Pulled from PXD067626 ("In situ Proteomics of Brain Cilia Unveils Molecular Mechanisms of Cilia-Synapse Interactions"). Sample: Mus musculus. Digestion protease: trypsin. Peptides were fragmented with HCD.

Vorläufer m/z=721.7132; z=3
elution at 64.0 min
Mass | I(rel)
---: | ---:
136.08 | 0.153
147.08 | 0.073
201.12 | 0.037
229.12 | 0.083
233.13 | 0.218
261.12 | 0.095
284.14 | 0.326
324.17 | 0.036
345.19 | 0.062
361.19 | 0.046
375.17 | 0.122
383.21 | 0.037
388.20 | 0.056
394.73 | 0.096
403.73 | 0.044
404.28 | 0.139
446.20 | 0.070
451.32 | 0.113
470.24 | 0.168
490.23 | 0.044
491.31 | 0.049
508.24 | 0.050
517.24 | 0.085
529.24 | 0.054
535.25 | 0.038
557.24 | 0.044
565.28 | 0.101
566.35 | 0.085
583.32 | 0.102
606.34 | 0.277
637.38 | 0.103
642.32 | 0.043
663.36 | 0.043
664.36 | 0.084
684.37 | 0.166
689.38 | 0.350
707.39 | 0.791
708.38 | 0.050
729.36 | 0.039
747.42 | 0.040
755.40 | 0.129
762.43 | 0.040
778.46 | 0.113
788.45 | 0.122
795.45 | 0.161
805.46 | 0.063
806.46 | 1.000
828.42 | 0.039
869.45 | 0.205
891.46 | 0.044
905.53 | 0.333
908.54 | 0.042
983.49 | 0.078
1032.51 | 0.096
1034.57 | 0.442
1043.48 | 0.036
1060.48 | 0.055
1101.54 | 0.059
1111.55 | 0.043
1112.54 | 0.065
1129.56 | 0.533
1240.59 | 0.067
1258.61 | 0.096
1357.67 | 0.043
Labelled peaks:
y1+ +Q 147.08
y2+ +H 284.14
y3+ +V 383.21
y4+ +S 470.24
y5+ +L 583.32
y6+ +T 684.37
y7+ +A 755.40
y8+ +N 869.45
y9+ +Y 1032.51
y10+ +P 1129.56
y10++ 565.28
y11+ +E 1258.61
y12+ +V 1357.67
b1+ +[TMTpro]-V 404.28
b2+ +S 491.31
b3+ +D 606.34
b4+ +T 707.39
b5+ +V 806.46
b6+ +V 905.53
b7+ +E 1034.57
y10-H2O+ 1111.55
y10-NH3+ 1112.54
y11-H2O+ 1240.59
b4-H2O+ 689.38
b5-H2O+ 788.45
a5+ 778.46
int(TV) 201.12
int(VE) 229.12
int(PY-CO) 233.13
int(PY) 261.12
int(SVH) 324.17
int(PYN) 375.17
int(PYNA) 446.20
Imm-Y 136.08
Candidates:
* [TMTpro]-VSDTVVEPYNATLSVHQ, 0.99
Mass error: -0.1 ppm
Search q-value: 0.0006
Measured neutral mass: 2162.118 Da
Order not shown by the fragments: none